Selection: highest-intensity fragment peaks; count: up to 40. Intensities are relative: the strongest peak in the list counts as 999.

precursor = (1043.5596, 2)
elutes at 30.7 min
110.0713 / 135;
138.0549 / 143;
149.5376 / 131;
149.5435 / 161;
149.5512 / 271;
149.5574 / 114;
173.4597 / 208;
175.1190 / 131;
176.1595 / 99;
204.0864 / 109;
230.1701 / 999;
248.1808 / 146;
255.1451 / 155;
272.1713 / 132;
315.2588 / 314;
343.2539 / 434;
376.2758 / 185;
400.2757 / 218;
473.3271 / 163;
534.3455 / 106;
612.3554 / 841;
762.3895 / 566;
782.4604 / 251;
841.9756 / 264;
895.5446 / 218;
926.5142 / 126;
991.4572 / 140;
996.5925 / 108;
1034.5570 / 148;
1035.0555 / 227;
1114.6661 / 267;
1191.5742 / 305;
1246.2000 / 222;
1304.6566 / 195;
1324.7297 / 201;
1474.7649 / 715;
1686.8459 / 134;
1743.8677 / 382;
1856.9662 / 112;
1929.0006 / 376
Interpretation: (+229.16)-IGPDGLITVNDFTQNPR
Confidence in the match: moderate
Lower-ranked matches: (+229.16)-IGPDGIITVNDFTQNPR [very low]
Precursor neutral mass: 2085.105 Da
Ions assigned, assuming the first:
- 175.1190: y1
- 230.1701: tag ion
- 255.1451: y2-NH3
- 272.1713: y2
- 315.2588: a1
- 343.2539: b1
- 400.2757: b2
- 612.3554: b4
- 762.3895: y6
- 782.4604: b6
- 895.5446: b7
- 991.4572: y8
- 996.5925: b8
- 1034.5570: precursor-H2O²⁺
- 1035.0555: precursor-NH3²⁺
- 1191.5742: y10
- 1304.6566: y11
- 1324.7297: b11
- 1474.7649: y13
- 1686.8459: y15
- 1743.8677: y16

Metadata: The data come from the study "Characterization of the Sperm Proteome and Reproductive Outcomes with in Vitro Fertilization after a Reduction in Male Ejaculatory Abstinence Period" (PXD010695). The sample was sourced from Homo sapiens. Sample details: material: sperm from semen; clinical group: normal. Cleaved with trypsin. The fragmentation method was HCD, and the measurements were made on Orbitrap Fusion.